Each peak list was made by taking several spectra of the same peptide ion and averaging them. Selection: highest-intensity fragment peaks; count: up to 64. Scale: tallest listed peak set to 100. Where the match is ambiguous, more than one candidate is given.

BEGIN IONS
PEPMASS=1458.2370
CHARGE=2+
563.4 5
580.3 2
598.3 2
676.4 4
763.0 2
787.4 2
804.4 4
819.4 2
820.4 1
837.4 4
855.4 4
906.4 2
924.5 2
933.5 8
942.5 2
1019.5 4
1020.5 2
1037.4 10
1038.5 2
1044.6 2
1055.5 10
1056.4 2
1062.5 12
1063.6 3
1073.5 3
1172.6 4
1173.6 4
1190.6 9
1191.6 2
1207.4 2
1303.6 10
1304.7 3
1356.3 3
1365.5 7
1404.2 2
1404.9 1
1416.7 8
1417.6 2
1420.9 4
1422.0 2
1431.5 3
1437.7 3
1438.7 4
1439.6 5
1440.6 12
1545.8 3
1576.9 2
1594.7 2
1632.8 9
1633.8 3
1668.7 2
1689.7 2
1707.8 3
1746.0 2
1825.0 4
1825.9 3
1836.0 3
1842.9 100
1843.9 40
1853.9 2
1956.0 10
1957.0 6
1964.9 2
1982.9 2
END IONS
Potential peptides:
- GEGTGTLGSISLPLSELLQEEQLC[Carbamidomethyl]LDR	very strong, 99%
Theoretical neutral mass: 2914.4594 Da | Matched intensity: 74% | Cleavages seen: 12 of 26 | Source protein: Extended synaptotagmin-1 (Esyt1, Q9Z1X1)
Assigned peaks:
mz,ion
563.4,y4
598.3,b7-H2O
676.4,y5
787.4,y6-NH3
804.4,y6
855.4,b10-H2O
933.5,y7
942.5,b11-H2O
1055.5,b12-H2O
1056.4,b12-H2O M+1
1062.5,y8
1063.6,y8 M+1
1073.5,b12
1172.6,y9-H2O
1173.6,y9-NH3
1190.6,y9
1191.6,y9 M+1
1303.6,y10
1304.7,y10 M+1
1356.3,y25-H2O++
1416.7,y11
1417.6,y11 M+1
1545.8,y12
1632.8,y13
1633.8,y13 M+1
1707.8,b18-H2O
1825.0,y15-H2O
1836.0,b19-H2O
1842.9,y15
1843.9,y15 M+1
1956.0,y16
1957.0,y16 M+1

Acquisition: Source organism: Rattus norvegicus. Method used for fragmentation: CID. The fragment scans are low resolution (about ±0.5 m/z).